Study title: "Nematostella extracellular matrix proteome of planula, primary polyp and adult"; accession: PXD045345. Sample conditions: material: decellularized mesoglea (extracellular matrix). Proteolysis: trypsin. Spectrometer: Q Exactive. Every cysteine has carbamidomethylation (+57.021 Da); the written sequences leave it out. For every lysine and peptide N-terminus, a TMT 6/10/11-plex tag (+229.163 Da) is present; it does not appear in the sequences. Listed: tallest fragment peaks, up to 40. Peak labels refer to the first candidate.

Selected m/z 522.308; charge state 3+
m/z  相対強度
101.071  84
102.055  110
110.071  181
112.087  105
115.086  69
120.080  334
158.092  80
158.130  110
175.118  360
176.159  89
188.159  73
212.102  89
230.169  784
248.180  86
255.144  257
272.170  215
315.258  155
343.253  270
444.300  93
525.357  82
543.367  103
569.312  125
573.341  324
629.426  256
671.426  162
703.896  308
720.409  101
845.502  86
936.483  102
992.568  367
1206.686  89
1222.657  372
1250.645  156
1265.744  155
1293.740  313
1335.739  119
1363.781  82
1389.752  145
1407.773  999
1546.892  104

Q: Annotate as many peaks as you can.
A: {"imm E": 102.055, "imm R-NH3": 112.087, "imm F": 120.080, "y1-NH3+": 158.092, "y1+": 175.118, "tag ion": 230.169, "y2-NH3+": 255.144, "y2+": 272.170, "a1+": 315.258, "b1+": 343.253, "b2+": 444.300, "b3+": 573.341, "y3+": 629.426, "b4+": 720.409, "y5+": 845.502, "b6+": 936.483, "y6+": 992.568, "y8+": 1222.657, "a7+": 1265.744, "b7+": 1293.740}

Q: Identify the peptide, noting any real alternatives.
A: ITEFSEKPR (confidence 0.99)

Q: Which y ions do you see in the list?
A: y1, y2, y3, y5, y6 and y8.